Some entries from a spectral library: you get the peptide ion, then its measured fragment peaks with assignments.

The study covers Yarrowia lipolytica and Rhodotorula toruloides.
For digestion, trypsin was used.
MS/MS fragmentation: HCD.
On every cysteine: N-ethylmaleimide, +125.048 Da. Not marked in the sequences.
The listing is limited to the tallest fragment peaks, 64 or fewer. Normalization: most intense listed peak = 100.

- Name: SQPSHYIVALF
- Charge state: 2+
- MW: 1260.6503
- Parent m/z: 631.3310
#Peak m/z  abundance  Annotation
120.080  17  imm F
157.133  6
166.086  21  y_1
175.118  2
178.323  2
181.060  5
185.128  7
199.180  51
216.097  14  b_2
227.175  69
233.165  14
255.146  2
261.159  9  y_2-H2O
272.171  6
279.170  18  y_2
295.238  3
332.196  4  y_3-H2O
340.260  13
359.204  8
374.245  2
393.199  4
407.201  3  b_7++
428.720  2
442.732  5
445.279  3
447.727  3  b_8-H2O++
456.733  11  b_8++
461.229  2
472.288  12
478.255  7
483.245  5  b_9-H2O++
485.215  3  PSHY internal
492.251  9  b_9++
517.771  7
530.805  4
537.243  3  b_5
548.793  2  b_10++
587.314  9
598.299  8  PSHYI internal
697.368  11  PSHYIV internal
700.304  10  b_6
702.342  16
703.346  17
768.404  19
773.378  36
774.381  45
785.398  3  a_7
800.468  2
801.463  2
813.389  17  b_7
881.485  11
884.438  6
912.457  20  b_8
920.446  45
921.448  100
965.479  5  b_9-H2O
966.448  2
983.492  70  b_9
997.508  2
1033.530  17
1034.531  67
1046.562  10  y_9
1096.575  15  b_10
1147.616  6
Probability: 98%

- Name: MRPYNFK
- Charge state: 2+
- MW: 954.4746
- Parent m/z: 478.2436
#Peak m/z  abundance  Annotation
115.086  3
120.080  71  imm F
129.091  2
129.102  50  y_1-H2O
130.086  33  y_1-NH3
136.075  2  imm Y
147.112  51  y_1
174.069  2
178.316  4
229.099  3
233.127  4  PY-CO internal
234.124  3
260.638  3
261.123  4  PY internal
262.151  10
264.155  10
271.122  51  b_2-NH3
276.170  4  y_2-H2O
278.150  3
282.156  2
288.148  40  b_2
294.180  28  y_2
309.146  3
331.657  10  b_5++
332.163  2
334.674  3  y_5++
375.166  12  PYN internal
379.205  3
382.198  3
382.682  4
391.195  11  y_3-NH3
396.197  7
400.814  3
405.192  2  b_6++
408.223  7  y_3
412.724  2  y_6++
433.679  2
455.734  3
460.727  3
461.224  4
469.239  4  p-H2O++
469.731  27  p-NH3++
494.238  3
520.268  9  a_4
522.234  3  PYNF internal
531.261  3
548.265  22  b_4
565.291  5
633.306  3
634.312  16  a_5
650.327  2
651.317  5  y_5-NH3
662.306  100  b_5
668.339  37  y_5
763.389  3
765.384  3
781.379  53  a_6
791.380  9
792.362  5
807.410  4  y_6-NH3
809.373  43  b_6
824.440  3  y_6
826.400  8
827.387  16
Probability: 95%

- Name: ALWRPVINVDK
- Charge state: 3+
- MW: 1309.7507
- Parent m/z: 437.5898
#Peak m/z  abundance  Annotation
129.101  4  y_1-H2O
130.085  3  y_1-NH3
147.112  7  y_1
157.132  32  a_2
159.091  3  imm W
178.320  1
185.127  6  b_2
226.117  1
244.128  2  y_2-H2O
262.139  10  y_2
312.686  1  b_5++
322.185  2
326.160  5
343.187  4  WR internal
352.232  2
361.208  3  y_3
375.207  2
383.720  3
413.911  1  y_10+++
433.256  1
458.226  1  y_4-NH3
470.781  5  y_8++
475.249  6  y_4
511.311  1
527.311  1  b_4
539.307  3  WRPV internal
554.815  2  y_9-H2O++
555.309  3  y_9-NH3++
563.821  100  y_9++
588.334  3  y_5
620.362  13  y_10++
624.395  2
652.392  6
695.434  1  a_6
723.427  4  b_6
766.434  10
784.454  6  y_7
837.507  6
865.502  5
879.518  2
978.587  1
980.529  12
981.520  1
998.543  2
1093.616  1
Probability: 99%